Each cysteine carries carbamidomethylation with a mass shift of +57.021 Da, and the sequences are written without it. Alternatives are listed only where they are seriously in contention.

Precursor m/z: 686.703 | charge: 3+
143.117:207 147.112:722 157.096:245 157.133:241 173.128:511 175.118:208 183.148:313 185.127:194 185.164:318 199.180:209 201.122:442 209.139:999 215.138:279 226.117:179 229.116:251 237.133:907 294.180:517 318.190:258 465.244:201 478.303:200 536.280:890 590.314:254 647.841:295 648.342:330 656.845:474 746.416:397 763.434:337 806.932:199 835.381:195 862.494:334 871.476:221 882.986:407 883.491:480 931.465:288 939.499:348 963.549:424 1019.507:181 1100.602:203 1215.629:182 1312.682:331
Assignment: HVVEAPIPDHTVGLDLAFK (0.99)
Formula: C95H148N24O27; Calculated monoisotopic mass: 2057.0946 Da; Matched intensity: 70%; Stretches of unproven order: H1-V2, V3-E4, P6-I7, G13-D15, L16-A17
Fragment ions: 147.112 [y1 +K], 294.180 [y2 +F], 478.303 [y4 +LA], 763.434 [y7 +GLD], 862.494 [y8 +V], 963.549 [y9 +T], 1100.602 [y10 +H], 1215.629 [y11 +D], 1312.682 [y12 +P], 656.845 [y12^2], 237.133 [b2 +HV], 465.244 [b4 +VE], 536.280 [b5 +A], 746.416 [b7 +PI], 648.342 [b12^2], 647.841 [y12-18^2], 318.190 [b3-18], 209.139 [a2], 157.096 [int. VG], 157.133 [int. LA-28], 173.128 [int. TV-28], 185.127 [int. LA], 201.122 [int. TV], 229.116 [int. VE]

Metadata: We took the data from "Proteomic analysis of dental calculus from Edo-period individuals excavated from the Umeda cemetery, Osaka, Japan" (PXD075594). Palaeoproteomic analysis of dental calculus from premodern commoners buried in an urban cemetery, used to identify dietary proteins and assess the accessibility of food items. Calculus from each individual was extracted separately, and EDTA and pellet fractions were analysed by LC-MS/MS alongside bone collagen stable isotope analysis. The sample: organism: Homo sapiens; material: dental calculus (archaeological). The proteins were cleaved with trypsin. Spectra were recorded on Q Exactive Plus using HCD fragmentation.